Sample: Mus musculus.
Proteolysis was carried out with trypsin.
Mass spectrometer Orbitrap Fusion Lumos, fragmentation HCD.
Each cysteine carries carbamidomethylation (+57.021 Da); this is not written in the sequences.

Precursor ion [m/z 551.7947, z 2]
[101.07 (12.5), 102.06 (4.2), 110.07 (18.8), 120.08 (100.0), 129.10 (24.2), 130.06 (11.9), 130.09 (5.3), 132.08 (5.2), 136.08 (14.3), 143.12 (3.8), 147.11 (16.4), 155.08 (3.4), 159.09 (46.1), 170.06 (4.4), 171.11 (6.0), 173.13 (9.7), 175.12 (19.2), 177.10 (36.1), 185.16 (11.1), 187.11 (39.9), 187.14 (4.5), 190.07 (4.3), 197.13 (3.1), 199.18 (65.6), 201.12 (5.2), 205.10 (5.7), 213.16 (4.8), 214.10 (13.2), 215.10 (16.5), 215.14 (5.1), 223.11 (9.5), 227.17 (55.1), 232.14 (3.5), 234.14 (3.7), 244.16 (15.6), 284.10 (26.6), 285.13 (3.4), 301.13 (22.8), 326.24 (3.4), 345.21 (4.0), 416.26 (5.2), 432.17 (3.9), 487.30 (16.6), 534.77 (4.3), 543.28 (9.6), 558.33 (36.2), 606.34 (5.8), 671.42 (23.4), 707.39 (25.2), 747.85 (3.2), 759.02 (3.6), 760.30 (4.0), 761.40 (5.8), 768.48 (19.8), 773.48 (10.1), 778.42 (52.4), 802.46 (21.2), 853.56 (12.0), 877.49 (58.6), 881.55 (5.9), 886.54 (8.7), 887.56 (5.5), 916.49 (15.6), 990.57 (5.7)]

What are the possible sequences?
- WNMLAAAGLR, 0.99

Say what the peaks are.
- 159.09: Imm-W
- 175.12: y1
- 284.10: b2-NH3
- 301.13: b2
- 416.26: y4
- 432.17: b3
- 487.30: y5
- 543.28: parent-NH3++
- 558.33: y6
- 671.42: y7
- 802.46: y8
Apparently also in the isolation window: ILVATNLFGR/2 at m/z 552.33, with b2 227.17, y2 232.14, b3 326.24, y6 707.39, y7 778.42, y8 877.49, y9 990.57